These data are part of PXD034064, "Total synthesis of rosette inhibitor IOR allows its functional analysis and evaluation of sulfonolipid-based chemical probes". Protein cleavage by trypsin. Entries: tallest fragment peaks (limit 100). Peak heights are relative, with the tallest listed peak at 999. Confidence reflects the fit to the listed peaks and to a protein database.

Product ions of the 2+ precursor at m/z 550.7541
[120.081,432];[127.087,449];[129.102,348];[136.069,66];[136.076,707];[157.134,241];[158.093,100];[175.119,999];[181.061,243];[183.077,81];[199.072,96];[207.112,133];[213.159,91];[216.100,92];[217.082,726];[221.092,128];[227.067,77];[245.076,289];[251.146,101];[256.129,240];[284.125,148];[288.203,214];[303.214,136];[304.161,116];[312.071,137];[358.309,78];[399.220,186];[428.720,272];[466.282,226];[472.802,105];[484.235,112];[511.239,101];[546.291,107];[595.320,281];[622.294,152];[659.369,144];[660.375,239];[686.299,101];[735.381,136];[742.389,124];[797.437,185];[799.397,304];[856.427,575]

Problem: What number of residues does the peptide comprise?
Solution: 9 amino acid residues.

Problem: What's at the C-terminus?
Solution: R = arginine.

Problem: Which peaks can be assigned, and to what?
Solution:
175.119: y1 +R
303.214: y2 +K
466.282: y3 +Y
595.320: y4 +E
742.389: y5 +F
799.397: y6 +G
856.427: y7 +G
428.720: y7^2+
245.076: b2 +DE
158.093: y1-NH3
484.235: y8-H2O^2+
227.067: b2-H2O
217.082: a2
120.081: imm(F)
136.076: imm(Y)

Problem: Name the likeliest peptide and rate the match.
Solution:
  DEGGFEYKR | 0.99

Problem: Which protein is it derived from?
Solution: Coatomer subunit gamma (PTSG_11077, F2US27, Salpingoeca rosetta), residues 405 to 413.